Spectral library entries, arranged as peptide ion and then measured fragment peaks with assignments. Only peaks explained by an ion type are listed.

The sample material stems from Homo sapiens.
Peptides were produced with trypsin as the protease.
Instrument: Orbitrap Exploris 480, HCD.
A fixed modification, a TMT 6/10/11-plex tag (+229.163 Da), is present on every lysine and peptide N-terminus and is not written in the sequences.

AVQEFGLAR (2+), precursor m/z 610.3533
Mz = 230.1702 | int = 100.0 | assignment = tag ion; Mz = 175.1190 | int = 39.1 | assignment = y1; Mz = 301.2072 | int = 23.4 | assignment = b1; Mz = 120.0810 | int = 21.3 | assignment = imm(F); Mz = 273.2122 | int = 18.2 | assignment = a1;
Mz = 657.3770 | int = 13.8 | assignment = b4; Mz = 400.2753 | int = 12.3 | assignment = b2; Mz = 158.0925 | int = 9.8 | assignment = y1-NH3; Mz = 861.4663 | int = 9.8 | assignment = b6; Mz = 563.3302 | int = 9.4 | assignment = y5;
Mz = 528.3345 | int = 8.6 | assignment = b3; Mz = 229.1293 | int = 7.6 | assignment = y2-NH3; Mz = 112.0873 | int = 6.3 | assignment = imm(R-NH3)
Conf.: 99%